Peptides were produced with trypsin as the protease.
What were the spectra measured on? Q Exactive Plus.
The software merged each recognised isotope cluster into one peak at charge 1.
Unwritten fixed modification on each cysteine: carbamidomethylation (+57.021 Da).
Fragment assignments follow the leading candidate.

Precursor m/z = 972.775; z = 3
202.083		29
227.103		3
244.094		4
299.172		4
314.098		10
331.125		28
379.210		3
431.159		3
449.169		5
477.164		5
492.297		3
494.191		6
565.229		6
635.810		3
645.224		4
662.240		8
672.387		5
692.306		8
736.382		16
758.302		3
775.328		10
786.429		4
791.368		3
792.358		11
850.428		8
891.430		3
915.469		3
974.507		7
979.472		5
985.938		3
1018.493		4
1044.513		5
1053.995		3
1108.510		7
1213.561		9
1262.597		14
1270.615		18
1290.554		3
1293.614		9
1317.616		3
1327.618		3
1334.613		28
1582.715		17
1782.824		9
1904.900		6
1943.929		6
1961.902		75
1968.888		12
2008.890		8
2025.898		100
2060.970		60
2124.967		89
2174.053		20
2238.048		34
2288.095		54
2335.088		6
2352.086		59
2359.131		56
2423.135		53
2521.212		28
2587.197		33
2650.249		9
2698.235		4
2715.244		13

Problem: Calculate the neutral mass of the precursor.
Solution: That works out to 2915.303 Da: (m/z − 1.00728) × 3.

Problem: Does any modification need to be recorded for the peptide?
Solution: Yes, it bears oxidation on M21.

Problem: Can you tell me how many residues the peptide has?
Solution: Number of residues: 25.

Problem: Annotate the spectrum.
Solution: 379.210 (y3) | 492.297 (y4) | 736.382 (y6) | 850.428 (y7) | 979.472 (y8) | 1108.510 (y9) | 1334.613 (y11) | 1782.824 (y14) | 1968.888 (y16) | 2025.898 (y17) | 2124.967 (y18) | 2238.048 (y19) | 2352.086 (y20) | 2423.135 (y21) | 1293.614 (y22^2+) | 2715.244 (y23) | 202.083 (b2) | 331.125 (b3) | 494.191 (b4) | 565.229 (b5) | 792.358 (b7) | 891.430 (b8) | 1582.715 (b14) | 672.387 (y6-CH4SO) | 786.429 (y7-CH4SO) | 915.469 (y8-CH4SO) | 1044.513 (y9-CH4SO) | 1270.615 (y11-CH4SO) | 1961.902 (y17-CH4SO) | 2008.890 (y17-NH3) | 2060.970 (y18-CH4SO) | 1053.995 (y18-H2O^2+) | 2174.053 (y19-CH4SO) | 2288.095 (y20-CH4SO) | 2335.088 (y20-NH3) | 2359.131 (y21-CH4SO) | 2698.235 (y23-NH3) | 314.098 (b3-NH3) | 477.164 (b4-NH3) | 662.240 (b6-NH3) | 775.328 (b7-NH3) | 227.103 (internal EP) | 244.094 (internal NE) | 299.172 (internal ANL)

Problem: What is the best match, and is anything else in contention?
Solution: SNEYANLVGGERYEPEEENPM(ox)LGFR (99%)

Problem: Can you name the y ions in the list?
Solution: y3, y4, y6, y7, y8, y9, y11, y14, y16, y17, y18, y19, y20, y21, y22 and y23.